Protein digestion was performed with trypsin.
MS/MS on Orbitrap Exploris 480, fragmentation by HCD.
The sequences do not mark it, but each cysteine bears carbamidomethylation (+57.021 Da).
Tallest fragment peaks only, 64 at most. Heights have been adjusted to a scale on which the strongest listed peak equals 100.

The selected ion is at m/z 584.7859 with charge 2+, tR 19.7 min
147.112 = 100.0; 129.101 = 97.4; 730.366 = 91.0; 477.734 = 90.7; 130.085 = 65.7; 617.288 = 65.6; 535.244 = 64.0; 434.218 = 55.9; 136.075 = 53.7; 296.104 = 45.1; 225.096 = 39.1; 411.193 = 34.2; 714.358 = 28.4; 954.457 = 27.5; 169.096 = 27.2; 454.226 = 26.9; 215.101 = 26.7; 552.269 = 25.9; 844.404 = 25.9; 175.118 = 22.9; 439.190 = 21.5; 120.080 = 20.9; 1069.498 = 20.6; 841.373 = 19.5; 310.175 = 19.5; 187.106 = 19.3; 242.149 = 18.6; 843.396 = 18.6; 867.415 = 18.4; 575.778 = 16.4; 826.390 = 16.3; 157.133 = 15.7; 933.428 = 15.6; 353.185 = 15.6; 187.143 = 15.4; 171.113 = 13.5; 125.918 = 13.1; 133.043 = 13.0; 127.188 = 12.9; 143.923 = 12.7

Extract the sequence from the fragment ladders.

Precursor neutral mass is 1167.557 Da (m/z 584.7859, charge state 2+).

y-ion series, C-terminus onward, starting at 19.018 (water plus a proton):
y1 147.112: +128.094 = K
y2 310.175: +163.063 = Y
y4 454.226: +144.051 = tentatively G + S, order unknown
y5 617.288: +163.062 = Y
y6 730.366: +113.078 = L/I
y7 867.415: +137.049 = H
y8 954.457: +87.042 = S
y9 1069.498: +115.041 = D
The whole peptide (MH+) lies 99.07 above the last y ion, matching V

The b ions, taken from the N-terminus, build up from a proton (1.007):
b2 215.101: +214.094 = tentatively D + V, order unknown
b4 439.190: +224.089 = tentatively H + S, order unknown
b5 552.269: +113.079 = L/I

Putting the steps together: VDSHLY[144.051]YK. This is not a full sequence. Each L may be isoleucine.

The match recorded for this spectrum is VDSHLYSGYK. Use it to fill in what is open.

144.051: SG, 144.053 by calculation
Peptide mass: 1167.556 Da (calculated).

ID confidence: confident, 99%
Peaks accounted for:
y1-H2O: 129.101
y1-NH3: 130.085
Y immonium: 136.075
y1: 147.112
a2: 187.106
b2: 215.101
int(SH): 225.096
y2: 310.175
a4: 411.193
y7^2+: 434.218
b4: 439.190
y4: 454.226
y8^2+: 477.734
y9^2+: 535.244
b5: 552.269
precursor-H2O^2+: 575.778
y5: 617.288
y6: 730.366
b8-H2O: 841.373
y7: 867.415
y8: 954.457
y9: 1069.498